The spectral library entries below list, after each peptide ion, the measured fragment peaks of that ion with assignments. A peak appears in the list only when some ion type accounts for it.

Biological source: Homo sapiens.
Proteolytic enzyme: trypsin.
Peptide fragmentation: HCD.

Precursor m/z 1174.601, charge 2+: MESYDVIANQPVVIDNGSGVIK
> mz[261.089]=9 <b2+>
> mz[348.123]=9 <b3+>
> mz[366.129]=13 <int. SYD>
> mz[626.215]=9 <b5+>
> mz[674.383]=30 <y7+>
> mz[789.411]=24 <y8+>
> mz[902.499]=14 <y9+>
> mz[1001.570]=15 <y10+>
> mz[1134.481]=10 <b10-NH3+>
> mz[1151.511]=9 <b10+>
> mz[1197.687]=100 <y12+>
> mz[1325.747]=9 <y13+>
> mz[1439.790]=13 <y14+>
> mz[1510.827]=44 <y15+>
Estimated confidence: secure, 99%